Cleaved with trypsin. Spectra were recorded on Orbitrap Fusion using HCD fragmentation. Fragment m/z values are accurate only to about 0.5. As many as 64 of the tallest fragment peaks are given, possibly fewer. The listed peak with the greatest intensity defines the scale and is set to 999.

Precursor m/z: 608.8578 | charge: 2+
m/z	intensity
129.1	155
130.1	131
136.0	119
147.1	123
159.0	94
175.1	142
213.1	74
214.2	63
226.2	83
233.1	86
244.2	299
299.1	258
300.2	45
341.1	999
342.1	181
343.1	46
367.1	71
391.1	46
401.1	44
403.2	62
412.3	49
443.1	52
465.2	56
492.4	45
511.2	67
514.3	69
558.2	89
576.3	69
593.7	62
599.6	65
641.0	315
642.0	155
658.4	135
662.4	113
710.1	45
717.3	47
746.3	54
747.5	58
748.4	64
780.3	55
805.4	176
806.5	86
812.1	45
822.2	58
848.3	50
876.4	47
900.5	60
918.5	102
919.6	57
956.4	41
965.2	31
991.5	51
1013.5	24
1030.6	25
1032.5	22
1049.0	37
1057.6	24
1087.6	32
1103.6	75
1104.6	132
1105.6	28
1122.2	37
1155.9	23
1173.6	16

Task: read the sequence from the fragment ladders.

Precursor: m/z 608.8578; charge: 2+; neutral mass: 1215.701 Da.

Starting from water plus a proton (19.018), the y series reads from the C-terminus:
y1 147.1: +128.1 = K/Q
y2 244.2: +97.1 = P
y3 341.1: +96.9 = P
y5 511.2: +170.1 = a gap, perhaps A + V, or G + L/I
y6 658.4: +147.2 = F
y7 805.4: +147.0 = F
y8 918.5: +113.1 = L/I
y10 1103.6: +185.1 = a gap, perhaps A + N, or G + K/Q
Going from the last y ion to the whole peptide (MH+): 113.1 = L/I

b-ion ladder, read starting at the N-terminus, from a single proton (1.007):
b? 299.1: +298.1 = a gap, left open
b? 412.3: +113.2 = L/I
b? 876.4: +464.1 = a gap, left open
What is left from the last b ion to MH+ less water: 322.3 = a gap, left open

Combined: L[gap 185.1]LFF[gap 170.1]PP(K/Q). These steps give only the mass of each gap. Read L as L or I.

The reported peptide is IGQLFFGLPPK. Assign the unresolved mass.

Gap 185.1 -> GQ (185.080)
Gap 170.1 -> GL (170.106)
Whole peptide: calculated 1215.702 Da, measured 1215.701.

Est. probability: 0.99
Fragment assignments: 129.1 -> y1-H2O; 147.1 -> y1; 226.2 -> y2-H2O; 244.2 -> y2; 299.1 -> b3; 341.1 -> y3; 403.2 -> y7 2+; 412.3 -> b4; 511.2 -> y5; 658.4 -> y6; 746.3 -> b7-NH3; 805.4 -> y7; 806.5 -> y7 isotope; 876.4 -> b8; 918.5 -> y8; 919.6 -> y8 isotope; 1103.6 -> y10